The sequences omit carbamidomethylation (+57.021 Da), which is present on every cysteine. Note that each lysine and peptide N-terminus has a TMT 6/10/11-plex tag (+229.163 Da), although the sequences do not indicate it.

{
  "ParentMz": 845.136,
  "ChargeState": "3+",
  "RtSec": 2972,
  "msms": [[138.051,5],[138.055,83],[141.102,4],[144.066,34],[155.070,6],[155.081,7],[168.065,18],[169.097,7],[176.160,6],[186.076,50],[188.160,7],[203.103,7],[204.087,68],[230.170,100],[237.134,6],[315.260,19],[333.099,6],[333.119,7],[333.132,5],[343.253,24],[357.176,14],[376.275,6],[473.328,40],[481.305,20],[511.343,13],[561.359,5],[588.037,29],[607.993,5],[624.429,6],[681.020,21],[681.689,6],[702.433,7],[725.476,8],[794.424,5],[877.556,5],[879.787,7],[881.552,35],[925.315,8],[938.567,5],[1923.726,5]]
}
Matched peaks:
ion	m/z
y1	376.275
y2	473.328
y4	702.433
y6	938.567
b1	343.253
b3	511.343
b4	624.429
b5	725.476
b7²⁺	481.305
a1	315.260
ox HexNAc fragment	138.055
ox HexNAc fragment	144.066
ox HexNAc-2H2O	168.065
ox HexNAc-H2O	186.076
ox HexNAc	204.087
Y0³⁺	588.037
Y0²⁺	881.552
internal-PA-CO	141.102
internal-PA	169.097
internal-VH	237.134
tag ion	230.170
Peptide: LPALTVHVTQPK with O-linked sugar of composition HexNAc3Hex1 (+771.291 Da) (unlocalised) (prob. 90%)
Neutral mass: 2532.386 Da

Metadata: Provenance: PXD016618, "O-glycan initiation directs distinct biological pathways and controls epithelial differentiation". The analysed material came from Homo sapiens. Reduction, alkylation, tryptic digestion, neuraminidase desialylation, TMT10plex labelling of wild type and GALNT1/2/3 knockout clones, Jacalin lectin weak affinity enrichment, high pH fractionation; nanoLC on Orbitrap Fusion with HCD/ETD fragmentation. Experimental condition: run type: fraction series; strain: HaCaT; material: keratinocyte cell line; extract: Jacalin lectin enriched desialylated O-glycopeptides; method: TMT10plex, Orbitrap Fusion, HCD/ETD; mixed conditions: wild type, GALNT1 knockout, GALNT2 knockout, GALNT3 knockout (three clones each); fraction: high pH fraction 7. The digestion used trypsin.